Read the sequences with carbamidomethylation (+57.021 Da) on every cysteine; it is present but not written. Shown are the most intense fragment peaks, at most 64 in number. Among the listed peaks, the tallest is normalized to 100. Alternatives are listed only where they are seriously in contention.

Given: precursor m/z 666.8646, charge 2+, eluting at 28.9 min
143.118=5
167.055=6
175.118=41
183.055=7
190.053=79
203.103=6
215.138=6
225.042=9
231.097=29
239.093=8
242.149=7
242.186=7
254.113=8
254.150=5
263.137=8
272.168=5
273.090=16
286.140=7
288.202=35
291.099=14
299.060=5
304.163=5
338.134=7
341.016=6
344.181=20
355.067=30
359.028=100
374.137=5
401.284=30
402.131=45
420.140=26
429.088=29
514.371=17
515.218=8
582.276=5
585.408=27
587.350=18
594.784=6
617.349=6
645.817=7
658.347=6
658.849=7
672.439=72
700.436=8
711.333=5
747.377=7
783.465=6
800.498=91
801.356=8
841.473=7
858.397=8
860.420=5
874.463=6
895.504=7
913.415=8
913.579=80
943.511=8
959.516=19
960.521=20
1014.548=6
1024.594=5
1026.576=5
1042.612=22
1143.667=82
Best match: (ac)-M(ox)TELQSALLLR
ID confidence: secure
Chemical formula: C57H101N15O19S
Theoretical neutral mass: 1331.7119 Da
Error: +2.1 ppm
Share of listed intensity explained: 63%
Bond coverage: 10 of 10
Precursor neutral mass: 1331.715 Da
Stretches of unproven order: none
Annotated peaks: y(1) (175.118) | b(1) (190.053) | internal TE-CO (203.103) | internal TE (231.097) | internal LQ (242.149) | b(2)-H2O (273.090) | y(2) (288.202) | b(2) (291.099) | internal TEL (344.181) | y(3) (401.284) | b(3)-H2O (402.131) | b(3) (420.140) | y(4) (514.371) | b(4)-H2O (515.218) | y(5) (585.408) | prec-NH3++ (658.347) | prec-NH3++ iso1 (658.849) | y(6) (672.439) | y(7)-NH3 (783.465) | y(7) (800.498) | y(8) (913.579) | y(9) (1042.612) | y(10) (1143.667)

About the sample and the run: Species: Homo sapiens. The sample: run type: fraction series; strain: Jurkat; material: cell lysate; extract: ubiquitinated peptides (COFRADIC enrichment); method: Q Exactive. The protein sample was treated with trypsin for digestion. Ion dissociation was performed by HCD.